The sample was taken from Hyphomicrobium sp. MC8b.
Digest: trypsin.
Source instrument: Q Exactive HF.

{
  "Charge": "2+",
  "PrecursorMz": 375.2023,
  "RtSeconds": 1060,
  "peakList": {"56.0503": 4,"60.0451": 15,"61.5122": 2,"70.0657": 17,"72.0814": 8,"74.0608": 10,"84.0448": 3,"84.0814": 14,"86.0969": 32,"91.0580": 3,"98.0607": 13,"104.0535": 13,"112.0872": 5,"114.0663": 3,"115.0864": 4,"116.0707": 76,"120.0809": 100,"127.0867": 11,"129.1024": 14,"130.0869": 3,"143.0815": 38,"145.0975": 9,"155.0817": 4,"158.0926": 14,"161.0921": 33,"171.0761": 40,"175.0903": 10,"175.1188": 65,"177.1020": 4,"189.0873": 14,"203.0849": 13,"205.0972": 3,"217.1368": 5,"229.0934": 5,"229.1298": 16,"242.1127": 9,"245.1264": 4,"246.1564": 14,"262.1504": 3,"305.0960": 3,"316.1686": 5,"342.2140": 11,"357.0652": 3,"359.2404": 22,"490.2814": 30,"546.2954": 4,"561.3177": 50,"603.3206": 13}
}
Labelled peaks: 175.1188 = y(1) +R; 246.1564 = y(2) +A; 359.2404 = y(3) +L; 490.2814 = y(4) +M; 561.3177 = y(5) +A; 189.0873 = b(2) +ST; 158.0926 = y(1)-NH3; 229.1298 = y(2)-NH3; 342.2140 = y(3)-NH3; 171.0761 = b(2)-H2O; 242.1127 = b(3)-H2O; 60.0451 = a(1); 161.0921 = a(2); 175.0903 = internal AM-CO; 203.0849 = internal AM; 316.1686 = internal AML; 74.0608 = Imm-T; 86.0969 = Imm-L/I; 104.0535 = Imm-M; 112.0872 = Imm-R-NH3
Proposed peptide: STAMLAR 99%
Modified residues: none | Formula: C30H56N10O10S | Theoretical neutral mass: 748.3902 Da | Precursor error: -0.1 ppm | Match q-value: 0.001 | Protein: Dihydroorotate dehydrogenase (quinone) (pyrD, A0A1I7MXQ3) | Location: 273-279 | Observed mass: 748.390 Da | Order not shown by the fragments: S1-T2